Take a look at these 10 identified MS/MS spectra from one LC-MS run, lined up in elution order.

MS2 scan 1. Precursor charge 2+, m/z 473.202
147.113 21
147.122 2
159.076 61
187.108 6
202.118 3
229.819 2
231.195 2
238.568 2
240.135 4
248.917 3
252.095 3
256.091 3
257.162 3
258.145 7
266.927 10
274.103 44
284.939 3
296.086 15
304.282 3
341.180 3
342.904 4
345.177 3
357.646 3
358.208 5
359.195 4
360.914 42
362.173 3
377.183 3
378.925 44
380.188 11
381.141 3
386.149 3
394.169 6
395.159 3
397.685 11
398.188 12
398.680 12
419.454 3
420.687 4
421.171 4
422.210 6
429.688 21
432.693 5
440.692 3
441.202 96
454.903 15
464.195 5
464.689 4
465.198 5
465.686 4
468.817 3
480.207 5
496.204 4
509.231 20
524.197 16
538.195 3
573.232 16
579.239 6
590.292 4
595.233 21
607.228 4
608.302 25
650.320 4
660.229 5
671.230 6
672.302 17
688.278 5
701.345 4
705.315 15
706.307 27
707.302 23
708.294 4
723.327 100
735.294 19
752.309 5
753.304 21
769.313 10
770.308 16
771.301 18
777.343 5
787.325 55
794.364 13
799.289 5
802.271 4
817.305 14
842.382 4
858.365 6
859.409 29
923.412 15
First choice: SADVEM(ox)QK, carrying a sodium ion in place of a proton (+21.982 Da) at an undetermined site (highly likely)
Fragment assignments:
| m/z | ion |
|---|---|
| 147.113 | y1 |
| 159.076 | b2 |
| 256.091 | b3-H2O |
| 257.162 | y2-H2O |
| 258.145 | y2-NH3 |
| 274.103 | b3 |
| 358.208 | y3-CH4SO |
| 394.169 | y6^2 |
| 397.685 | y7-CH4SO^2 |
| 420.687 | y7-H2O^2 |
| 421.171 | y7-NH3^2 |
| 422.210 | y3 |
| 429.688 | y7^2 |
| 441.202 | p-CH4SO^2 |
| 464.195 | p-H2O^2 |
| 464.689 | p-NH3^2 |
| 496.204 | a5 |
| 509.231 | y4-CH4SO |
| 524.197 | b5 |
| 573.232 | y4 |
| 608.302 | y5-CH4SO |
| 671.230 | b6 |
| 672.302 | y5 |
| 723.327 | y6-CH4SO |
| 735.294 | b7-CH4SO |
| 769.313 | y6-H2O |
| 770.308 | y6-NH3 |
| 771.301 | a7 |
| 787.325 | y6 |
| 794.364 | y7-CH4SO |
| 799.289 | b7 |
| 858.365 | y7 |

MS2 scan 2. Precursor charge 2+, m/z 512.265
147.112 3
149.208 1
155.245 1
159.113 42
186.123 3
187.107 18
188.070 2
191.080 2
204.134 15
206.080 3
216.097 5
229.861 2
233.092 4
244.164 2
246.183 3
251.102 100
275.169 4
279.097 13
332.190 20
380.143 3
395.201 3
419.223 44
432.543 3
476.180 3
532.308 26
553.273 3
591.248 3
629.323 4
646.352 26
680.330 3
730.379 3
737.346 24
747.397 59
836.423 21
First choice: SVVGSSMEVK with an M+1 precursor (almost certain)
Fragment assignments:
| m/z | ion |
|---|---|
| 147.112 | y1 |
| 159.113 | a2 |
| 187.107 | b2 |
| 246.183 | y2 |
| 680.330 | y6 |
| 737.346 | y7 |
| 836.423 | y8 |

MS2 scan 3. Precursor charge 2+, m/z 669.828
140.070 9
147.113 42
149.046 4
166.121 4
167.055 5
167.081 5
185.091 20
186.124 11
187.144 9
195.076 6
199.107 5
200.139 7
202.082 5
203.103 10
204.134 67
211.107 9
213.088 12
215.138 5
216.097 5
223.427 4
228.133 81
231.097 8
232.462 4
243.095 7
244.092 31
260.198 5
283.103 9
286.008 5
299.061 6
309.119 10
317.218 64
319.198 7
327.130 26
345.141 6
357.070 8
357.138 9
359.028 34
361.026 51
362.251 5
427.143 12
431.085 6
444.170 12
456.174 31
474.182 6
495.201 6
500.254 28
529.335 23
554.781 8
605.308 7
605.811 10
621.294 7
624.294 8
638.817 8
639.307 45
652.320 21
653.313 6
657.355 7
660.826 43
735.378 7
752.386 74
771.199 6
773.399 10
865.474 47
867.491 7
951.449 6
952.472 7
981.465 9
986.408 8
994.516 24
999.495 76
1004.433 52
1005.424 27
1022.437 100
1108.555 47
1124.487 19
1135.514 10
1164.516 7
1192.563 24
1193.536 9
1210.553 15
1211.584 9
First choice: ETNEILNADLGK plus a sodium ion in place of a proton (+21.982 Da), site not determined (highly likely)
Fragment assignments:
| m/z | ion |
|---|---|
| 147.113 | y1 |
| 186.124 | y2-H2O |
| 200.139 | int LN-CO |
| 203.103 | a2 |
| 204.134 | y2 |
| 213.088 | b2-H2O |
| 216.097 | int TN |
| 228.133 | int LN |
| 231.097 | b2 |
| 244.092 | int NE |
| 317.218 | y3 |
| 327.130 | b3-H2O |
| 345.141 | b3 |
| 456.174 | b4-H2O |
| 474.182 | b4 |
| 554.781 | y10^2 |
| 605.308 | y11^2 |
| 621.294 | y6-H2O |
| 639.307 | y6 |
| 660.826 | p-H2O^2 |
| 752.386 | y7 |
| 865.474 | y8 |
| 994.516 | y9 |
| 1004.433 | b9-H2O |
| 1022.437 | b9 |
| 1108.555 | y10 |
| 1135.514 | b10 |

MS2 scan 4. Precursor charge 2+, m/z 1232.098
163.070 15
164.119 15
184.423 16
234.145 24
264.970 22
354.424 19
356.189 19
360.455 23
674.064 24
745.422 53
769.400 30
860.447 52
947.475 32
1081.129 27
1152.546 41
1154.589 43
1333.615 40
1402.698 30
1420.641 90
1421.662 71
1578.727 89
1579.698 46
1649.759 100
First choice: VSSLNAEIASASEEQSN(deam)GVNQISK (highly likely)
Fragment assignments:
| m/z | ion |
|---|---|
| 234.145 | y2 |
| 745.422 | y7 |
| 860.447 | y8 |
| 947.475 | y9 |
| 1333.615 | y12 |
| 1420.641 | y13 |
| 1578.727 | y15 |
| 1649.759 | y16 |

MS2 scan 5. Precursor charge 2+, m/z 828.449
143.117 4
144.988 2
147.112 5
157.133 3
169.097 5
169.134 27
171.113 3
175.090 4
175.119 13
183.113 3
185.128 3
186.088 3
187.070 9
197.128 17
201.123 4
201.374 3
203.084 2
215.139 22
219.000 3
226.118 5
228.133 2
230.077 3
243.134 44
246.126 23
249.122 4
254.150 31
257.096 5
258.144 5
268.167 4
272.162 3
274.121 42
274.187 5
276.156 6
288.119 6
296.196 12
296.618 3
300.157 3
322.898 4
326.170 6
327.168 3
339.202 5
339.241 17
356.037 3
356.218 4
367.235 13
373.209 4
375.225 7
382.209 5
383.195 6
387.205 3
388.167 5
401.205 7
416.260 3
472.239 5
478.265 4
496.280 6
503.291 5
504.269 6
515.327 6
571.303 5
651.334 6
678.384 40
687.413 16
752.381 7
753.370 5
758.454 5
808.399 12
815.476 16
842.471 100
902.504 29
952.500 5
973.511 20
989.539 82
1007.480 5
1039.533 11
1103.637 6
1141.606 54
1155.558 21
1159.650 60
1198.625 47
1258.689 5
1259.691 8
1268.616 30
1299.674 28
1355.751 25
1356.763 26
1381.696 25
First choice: IEITGPAMPTEVQLR with an M+1 precursor (almost certain)
Fragment assignments:
| m/z | ion |
|---|---|
| 175.119 | y1 |
| 215.139 | a2 |
| 226.118 | int GPA |
| 243.134 | b2 |
| 254.150 | int ITG-H2O |
| 272.162 | int ITG |
| 327.168 | int TGPA |
| 356.218 | b3 |
| 401.205 | int EITG |
| 416.260 | y3 |
| 496.280 | b5-H2O |
| 515.327 | y4 |
| 571.303 | y10^2 |
| 842.471 | y7 |
| 973.511 | y8 |
| 1141.606 | y10 |
| 1198.625 | y11 |
| 1299.674 | y12 |

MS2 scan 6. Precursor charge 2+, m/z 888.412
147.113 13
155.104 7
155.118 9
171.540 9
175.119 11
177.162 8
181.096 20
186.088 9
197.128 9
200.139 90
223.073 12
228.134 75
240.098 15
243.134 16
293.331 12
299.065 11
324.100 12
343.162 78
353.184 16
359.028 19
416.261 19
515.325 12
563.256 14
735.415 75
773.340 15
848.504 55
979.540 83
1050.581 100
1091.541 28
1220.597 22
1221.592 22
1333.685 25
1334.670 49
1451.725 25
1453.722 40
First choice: YC(cam)TDNAAMIGYVGALR with an M+1 precursor (highly likely)
Fragment assignments:
| m/z | ion |
|---|---|
| 175.119 | y1 |
| 228.134 | int VGA |
| 324.100 | b2 |
| 416.261 | y4 |
| 515.325 | y5 |
| 735.415 | y7 |
| 848.504 | y8 |
| 979.540 | y9 |
| 1050.581 | y10 |
| 1451.725 | y14 |

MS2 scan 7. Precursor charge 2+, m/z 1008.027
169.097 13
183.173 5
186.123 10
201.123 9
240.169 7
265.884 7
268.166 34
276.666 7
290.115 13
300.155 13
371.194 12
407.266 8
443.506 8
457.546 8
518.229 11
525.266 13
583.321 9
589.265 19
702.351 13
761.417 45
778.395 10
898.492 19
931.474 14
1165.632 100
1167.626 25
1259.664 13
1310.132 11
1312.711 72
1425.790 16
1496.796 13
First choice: DIAAM(ox)AIFPAVHPLTSTSR with an M+1 precursor (highly likely)
Fragment assignments:
| m/z | ion |
|---|---|
| 169.097 | int PA |
| 201.123 | a2 |
| 268.166 | int PAV |
| 290.115 | int AAM(ox) |
| 300.155 | b3 |
| 371.194 | b4 |
| 518.229 | b5 |
| 525.266 | b6-CH4SO |
| 583.321 | y11^2 |
| 589.265 | b6 |
| 702.351 | b7 |
| 761.417 | y7 |
| 1165.632 | y11 |
| 1312.711 | y12 |
| 1425.790 | y13 |

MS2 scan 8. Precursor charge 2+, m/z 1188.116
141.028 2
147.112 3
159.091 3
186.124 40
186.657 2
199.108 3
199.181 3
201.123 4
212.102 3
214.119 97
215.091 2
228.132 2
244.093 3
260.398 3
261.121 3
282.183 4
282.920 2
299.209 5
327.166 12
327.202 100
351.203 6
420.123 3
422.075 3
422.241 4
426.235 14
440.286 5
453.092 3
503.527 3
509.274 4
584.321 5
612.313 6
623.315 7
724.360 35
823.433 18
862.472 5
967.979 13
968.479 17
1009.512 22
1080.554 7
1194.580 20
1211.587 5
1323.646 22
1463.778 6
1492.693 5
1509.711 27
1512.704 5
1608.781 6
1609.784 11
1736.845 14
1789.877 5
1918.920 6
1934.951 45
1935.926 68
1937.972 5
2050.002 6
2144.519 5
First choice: NVILPTGAVWENAWVTNSAGFK with an M+1 precursor (almost certain)
Fragment assignments:
| m/z | ion |
|---|---|
| 147.112 | y1 |
| 159.091 | immonium W |
| 186.124 | a2 |
| 199.108 | int PT |
| 201.123 | int VT |
| 214.119 | b2 |
| 244.093 | int EN |
| 299.209 | a3 |
| 327.166 | int PTGA |
| 327.202 | b3 |
| 351.203 | y3 |
| 422.241 | y4 |
| 426.235 | int PTGAV |
| 440.286 | b4 |
| 509.274 | y5 |
| 612.313 | int PTGAVW |
| 623.315 | y6 |
| 724.360 | y7 |
| 823.433 | y8 |
| 967.979 | y18^2 |
| 968.479 | y18^2 M+1 |
| 1009.512 | y9 |
| 1080.554 | y10 |
| 1194.580 | y11 |
| 1323.646 | y12 |
| 1492.693 | y13-NH3 |
| 1509.711 | y13 |
| 1608.781 | y14 |
| 1609.784 | y14 M+1 |
| 1736.845 | y16 |
| 1934.951 | y18 |

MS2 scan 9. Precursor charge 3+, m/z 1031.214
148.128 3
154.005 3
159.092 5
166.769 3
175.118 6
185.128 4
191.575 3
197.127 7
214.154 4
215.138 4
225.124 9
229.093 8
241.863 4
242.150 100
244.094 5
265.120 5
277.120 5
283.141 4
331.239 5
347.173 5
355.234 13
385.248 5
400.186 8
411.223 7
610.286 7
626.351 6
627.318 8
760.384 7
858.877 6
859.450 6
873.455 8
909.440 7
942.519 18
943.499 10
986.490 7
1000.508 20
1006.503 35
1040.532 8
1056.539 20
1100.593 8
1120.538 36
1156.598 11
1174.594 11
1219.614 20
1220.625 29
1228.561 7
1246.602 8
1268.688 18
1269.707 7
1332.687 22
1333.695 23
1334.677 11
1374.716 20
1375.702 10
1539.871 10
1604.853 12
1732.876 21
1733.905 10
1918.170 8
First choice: IQLNGDGGLLTYIEGTILVNPHM(ox)TITYK with an M+1 precursor (highly likely)
Fragment assignments:
| m/z | ion |
|---|---|
| 214.154 | a2 |
| 225.124 | b2-NH3 |
| 242.150 | b2 |
| 355.234 | b3 |
| 411.223 | y3 |
| 909.440 | y7 |
| 1006.503 | y8 |
| 1056.539 | y9-CH4SO |
| 1120.538 | y9 |
| 1219.614 | y10 |
| 1220.625 | y10 M+1 |
| 1332.687 | y11 |
| 1333.695 | y11 M+1 |
| 1732.876 | y15 |

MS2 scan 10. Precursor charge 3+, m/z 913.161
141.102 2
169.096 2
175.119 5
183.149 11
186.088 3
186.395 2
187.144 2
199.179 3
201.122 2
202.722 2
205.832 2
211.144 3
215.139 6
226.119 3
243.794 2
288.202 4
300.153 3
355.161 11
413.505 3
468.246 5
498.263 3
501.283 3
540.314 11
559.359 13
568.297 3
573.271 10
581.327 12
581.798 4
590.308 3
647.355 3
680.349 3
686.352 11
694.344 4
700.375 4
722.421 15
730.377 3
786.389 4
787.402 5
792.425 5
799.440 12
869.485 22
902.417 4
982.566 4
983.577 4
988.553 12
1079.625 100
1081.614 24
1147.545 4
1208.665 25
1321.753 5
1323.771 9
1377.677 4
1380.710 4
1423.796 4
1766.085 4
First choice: FAPAGEIITAGQGTTLEPLFYSALIR with an M+1 precursor (highly likely)
Fragment assignments:
| m/z | ion |
|---|---|
| 141.102 | int AP-CO |
| 169.096 | int AP |
| 175.119 | y1 |
| 183.149 | int PL-CO |
| 186.088 | int GQ |
| 187.144 | int IT-CO |
| 211.144 | int PL |
| 215.139 | int IT |
| 226.119 | int PAG |
| 288.202 | y2 |
| 300.153 | int GEI |
| 355.161 | int PAGE |
| 468.246 | int PAGEI |
| 540.314 | y9^2 |
| 559.359 | y5 |
| 573.271 | b6 |
| 581.327 | int PAGEII |
| 686.352 | b7 |
| 722.421 | y6 |
| 799.440 | b8 |
| 869.485 | y7 |
| 982.566 | y8 |
| 983.577 | y8 M+1 |
| 1079.625 | y9 |
| 1208.665 | y10 |
| 1321.753 | y11 |

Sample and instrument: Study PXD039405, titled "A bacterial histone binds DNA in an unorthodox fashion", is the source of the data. Sample details: organism: Bdellovibrio bacteriovorus; material: cells; extract: whole cell extract; method: Q Exactive, HCD, 120 min gradient. Enzyme used for proteolysis: trypsin. Ions fragmented via HCD.